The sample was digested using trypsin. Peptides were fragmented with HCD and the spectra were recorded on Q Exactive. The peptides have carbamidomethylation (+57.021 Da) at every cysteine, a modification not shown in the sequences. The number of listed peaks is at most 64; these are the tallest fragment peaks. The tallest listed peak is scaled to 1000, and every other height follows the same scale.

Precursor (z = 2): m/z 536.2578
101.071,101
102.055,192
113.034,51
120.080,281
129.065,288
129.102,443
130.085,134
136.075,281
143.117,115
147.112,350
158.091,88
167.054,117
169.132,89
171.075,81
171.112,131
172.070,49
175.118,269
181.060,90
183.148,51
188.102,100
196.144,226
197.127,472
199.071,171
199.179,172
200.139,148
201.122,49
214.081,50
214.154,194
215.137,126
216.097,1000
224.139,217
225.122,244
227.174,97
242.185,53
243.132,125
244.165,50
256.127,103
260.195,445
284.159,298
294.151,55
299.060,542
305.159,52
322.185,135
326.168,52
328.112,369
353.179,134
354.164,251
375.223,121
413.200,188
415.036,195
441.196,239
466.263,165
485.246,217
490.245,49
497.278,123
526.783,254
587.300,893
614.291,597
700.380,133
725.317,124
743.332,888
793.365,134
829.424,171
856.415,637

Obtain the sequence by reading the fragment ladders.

The precursor is at m/z 536.2578, its charge is 2+, and its neutral mass is 1070.501 Da.

y ladder as read from the C-terminus, with water plus a proton (19.018) as the base:
y1 175.118: +156.100 = R
y2 322.185: +147.067 = F
y3 485.246: +163.061 = Y
y4 614.291: +129.045 = E
y5 743.332: +129.041 = E
y6 856.415: +113.083 = L/I
Mass difference, last y ion to MH+: 215.09 = a mass that would fit N + T, or Q + S

So far the sequence reads <215.09>LEEYFR, with masses in place of the unread parts. L = Leu or Ile.

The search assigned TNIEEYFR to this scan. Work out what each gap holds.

TN accounts for the 215.09 gap (calc. 215.091).
Whole peptide: calculated 1070.503 Da, measured 1070.501.

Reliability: near certain
Peak labels:
imm. E: 102.055
imm. F: 120.080
imm. Y: 136.075
y1-NH3+: 158.091
y1+: 175.118
a2+: 188.102
b2-NH3+: 199.071
b2+: 216.097
y2-NH3+: 305.159
y2+: 322.185
b4-NH3+: 441.196
y3+: 485.246
y4+: 614.291
y5-H2O+: 725.317
y5+: 743.332
y6+: 856.415